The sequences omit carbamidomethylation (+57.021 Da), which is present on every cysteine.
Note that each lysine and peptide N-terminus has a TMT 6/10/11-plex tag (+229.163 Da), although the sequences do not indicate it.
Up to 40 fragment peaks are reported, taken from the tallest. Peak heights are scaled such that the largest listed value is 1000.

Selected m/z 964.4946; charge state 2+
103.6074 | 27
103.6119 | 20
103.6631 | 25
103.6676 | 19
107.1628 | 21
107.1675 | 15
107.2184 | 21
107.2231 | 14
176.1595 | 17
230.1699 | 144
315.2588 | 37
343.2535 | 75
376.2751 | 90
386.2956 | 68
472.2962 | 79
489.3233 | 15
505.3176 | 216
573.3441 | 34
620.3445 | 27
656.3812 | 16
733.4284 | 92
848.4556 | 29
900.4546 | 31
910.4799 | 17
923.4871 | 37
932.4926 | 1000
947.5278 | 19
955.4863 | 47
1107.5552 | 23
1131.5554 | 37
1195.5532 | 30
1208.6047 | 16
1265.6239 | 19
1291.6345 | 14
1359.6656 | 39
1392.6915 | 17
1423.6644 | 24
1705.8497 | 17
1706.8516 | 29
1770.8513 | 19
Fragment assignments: 376.2751 = y(1) | 505.3176 = y(2) | 620.3445 = y(3) | 733.4284 = y(4) | 848.4556 = y(5) | 947.5278 = y(6) | 1107.5552 = y(7) | 1208.6047 = y(8) | 343.2535 = b(1) | 472.2962 = b(2) | 573.3441 = b(3) | 1195.5532 = b(8) | 1423.6644 = b(10) | 1291.6345 = y(9)-CH4SO | 1392.6915 = y(10)-CH4SO | 656.3812 = b(4)-CH4SO | 1131.5554 = b(8)-CH4SO | 1359.6656 = b(10)-CH4SO | 315.2588 = a(1) | 932.4926 = precursor-CH4SO++ | 955.4863 = precursor-H2O++ | 230.1699 = cleaved tag
Plausible peptides:
1. LETM[Oxidation]TCVDLDEK, probability 99%
Chemical formula: C75[13C]8H140N16[15N]2O29S2; Precursor error: +3.2 ppm; Protein: NADH-quinone oxidoreductase subunit C (DQK91_08935, A0A6P1ZKU9); Protein's organism: Oceanidesulfovibrio marinus; Residues whose order the peaks leave open: none

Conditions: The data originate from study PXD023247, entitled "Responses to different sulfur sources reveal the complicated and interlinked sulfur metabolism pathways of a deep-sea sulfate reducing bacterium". Species sampled: Oceanidesulfovibrio marinus. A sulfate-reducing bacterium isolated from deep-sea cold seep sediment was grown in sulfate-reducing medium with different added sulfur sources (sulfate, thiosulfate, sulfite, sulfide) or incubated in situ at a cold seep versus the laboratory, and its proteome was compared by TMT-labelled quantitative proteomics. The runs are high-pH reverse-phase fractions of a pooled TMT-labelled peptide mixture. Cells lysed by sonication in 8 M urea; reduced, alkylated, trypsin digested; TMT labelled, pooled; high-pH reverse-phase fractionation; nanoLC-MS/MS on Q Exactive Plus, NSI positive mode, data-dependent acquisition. Experimental condition: run type: fraction series; strain: CS1; material: cells. The proteins underwent trypsin digestion. The spectra come from Q Exactive Plus, and fragmentation was by HCD.